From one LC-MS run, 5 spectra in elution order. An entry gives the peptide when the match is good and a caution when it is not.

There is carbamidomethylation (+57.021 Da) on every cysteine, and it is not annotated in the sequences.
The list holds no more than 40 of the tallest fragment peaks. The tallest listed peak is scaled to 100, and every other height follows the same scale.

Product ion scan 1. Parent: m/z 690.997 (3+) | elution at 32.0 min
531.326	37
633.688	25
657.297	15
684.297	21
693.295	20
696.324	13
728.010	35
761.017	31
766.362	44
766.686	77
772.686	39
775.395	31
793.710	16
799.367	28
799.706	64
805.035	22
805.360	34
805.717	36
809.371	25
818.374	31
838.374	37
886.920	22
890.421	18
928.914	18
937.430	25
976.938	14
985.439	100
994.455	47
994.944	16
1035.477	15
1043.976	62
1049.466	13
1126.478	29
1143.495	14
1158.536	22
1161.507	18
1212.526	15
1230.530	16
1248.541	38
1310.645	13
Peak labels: none made
Best match: none found

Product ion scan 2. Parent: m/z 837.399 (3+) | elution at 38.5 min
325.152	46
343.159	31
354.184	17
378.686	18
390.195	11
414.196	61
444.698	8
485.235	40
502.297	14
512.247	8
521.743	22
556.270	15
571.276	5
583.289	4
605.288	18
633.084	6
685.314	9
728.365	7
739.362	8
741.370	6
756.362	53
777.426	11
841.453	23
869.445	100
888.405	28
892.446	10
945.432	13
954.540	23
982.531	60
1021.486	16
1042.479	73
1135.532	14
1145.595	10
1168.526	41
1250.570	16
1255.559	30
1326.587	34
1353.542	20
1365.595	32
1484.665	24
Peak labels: none made
Best match: unknown

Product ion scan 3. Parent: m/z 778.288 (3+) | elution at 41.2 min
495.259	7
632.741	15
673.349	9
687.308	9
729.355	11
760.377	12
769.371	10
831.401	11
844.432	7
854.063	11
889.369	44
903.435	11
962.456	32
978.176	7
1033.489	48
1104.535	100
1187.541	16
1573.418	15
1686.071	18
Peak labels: none made
Best match: not identified

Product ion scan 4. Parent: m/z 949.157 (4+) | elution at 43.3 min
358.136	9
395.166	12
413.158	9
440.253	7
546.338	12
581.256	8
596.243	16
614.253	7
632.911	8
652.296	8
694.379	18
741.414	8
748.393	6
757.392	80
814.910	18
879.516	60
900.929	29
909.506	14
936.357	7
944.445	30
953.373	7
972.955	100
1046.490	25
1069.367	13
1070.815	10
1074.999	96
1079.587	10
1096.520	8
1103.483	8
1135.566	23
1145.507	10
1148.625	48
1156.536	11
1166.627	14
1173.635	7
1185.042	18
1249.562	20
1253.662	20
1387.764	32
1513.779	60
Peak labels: y5 546.338; b7-H3PO4 614.253; y14-H2O++ 748.393; y14++ 757.392; y15++ 814.910; y8 879.516; y17++ 900.929; y18++ 944.445; y19++ 972.955; y20++ 1046.490; b10 1069.367; y30+++ 1070.815; y21++ 1074.999; y10 1079.587; y11-H2O 1148.625; y22++ 1156.536; y11 1166.627; y23++ 1185.042; y24++ 1249.562; y12 1253.662; y14 1513.779
Best match: QGSGSS(+79.97)QPMEVQEGYGFGSGDDPYSSAEPHVSGVKR
Conf.: very low, 35%
Next best: QGSGS(+79.97)SQPMEVQEGYGFGSGDDPYSSAEPHVSGVKR [very low, 30%]; QGS(+79.97)GSSQPMEVQEGYGFGSGDDPYSSAEPHVSGVKR [very low, 30%]
The peaks do not settle the modification site.

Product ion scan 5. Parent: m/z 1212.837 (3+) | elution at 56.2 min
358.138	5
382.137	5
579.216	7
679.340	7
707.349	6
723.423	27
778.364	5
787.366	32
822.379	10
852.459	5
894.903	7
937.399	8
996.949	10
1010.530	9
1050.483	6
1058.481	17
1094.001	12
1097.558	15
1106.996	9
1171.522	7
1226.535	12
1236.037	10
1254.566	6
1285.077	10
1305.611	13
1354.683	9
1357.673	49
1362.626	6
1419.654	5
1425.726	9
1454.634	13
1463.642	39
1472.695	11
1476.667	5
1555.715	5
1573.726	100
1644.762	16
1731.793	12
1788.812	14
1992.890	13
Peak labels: b5-H3PO4 382.137; y13++ 679.340; y7 723.423; y8 852.459; y18++ 894.903; y20++ 996.949; y10 1010.530; y11 1097.558; y22++ 1106.996; y23++ 1171.522; y24-H2O++ 1226.535; y25++ 1285.077; y13 1357.673; y14 1472.695; y16 1644.762; y17 1731.793; y18 1788.812; y20 1992.890
Best match: (-17.03)-QGSGS(+79.97)SQPM(+15.99)EVQEGYGFGSGDDPYSSAEPHVSGVK
Conf.: low, 40%
Next best: (-17.03)-QGS(+79.97)GSSQPM(+15.99)EVQEGYGFGSGDDPYSSAEPHVSGVK [very low, 30%]; (-17.03)-QGSGSS(+79.97)QPM(+15.99)EVQEGYGFGSGDDPYSSAEPHVSGVK [very low, 20%]
The peaks do not settle the modification site.

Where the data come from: Source species: Homo sapiens. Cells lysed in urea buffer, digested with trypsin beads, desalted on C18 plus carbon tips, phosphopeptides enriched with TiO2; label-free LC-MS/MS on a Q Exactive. Sample conditions: strain: HL-60; material: acute myeloid leukaemia cell line cells; health: acute myeloid leukaemia; treatment: cytarabine; dose: 2 µM; time: 6 h; extract: phosphopeptide enrichment (TiO2). enzyme=trypsin. MS instrument: Q Exactive.